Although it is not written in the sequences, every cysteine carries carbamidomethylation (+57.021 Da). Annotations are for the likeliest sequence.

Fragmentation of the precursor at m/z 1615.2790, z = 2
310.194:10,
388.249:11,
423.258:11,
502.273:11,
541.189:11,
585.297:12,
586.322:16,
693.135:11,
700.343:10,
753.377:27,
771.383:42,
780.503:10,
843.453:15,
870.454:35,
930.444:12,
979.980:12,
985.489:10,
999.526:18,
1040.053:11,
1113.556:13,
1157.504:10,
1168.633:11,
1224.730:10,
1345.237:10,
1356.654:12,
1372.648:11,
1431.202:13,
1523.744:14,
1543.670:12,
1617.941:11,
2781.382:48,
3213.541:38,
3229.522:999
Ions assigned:
| m/z | ion |
|---|---|
| 423.258 | y3 |
| 586.322 | y4 |
| 985.489 | y8 |
| 1113.556 | y9 |
| 1372.648 | y23^2+ |
| 700.343 | b7 |
| 771.383 | b8 |
| 870.454 | b9 |
| 753.377 | b8-H2O |
| 999.526 | b10-H2O |
| 3229.522 | parent |
Best candidate: EISGVVDAVFNYGDNM(ox)YIIQGDQVYIYK, probability 90%
Formula: C147H217N33O47S; Calculated mass: 3228.5325 Da; Error: +3.4 ppm; Share of listed intensity explained: 79%; Bonds covered: 8 of 27; Stretches of unproven order: E1-V5, V6-D7, F10-I19, G21-V24, I26-K28

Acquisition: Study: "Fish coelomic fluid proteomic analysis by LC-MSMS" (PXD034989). The proteins were cleaved with trypsin. The instrument in this experiment was timsTOF Pro.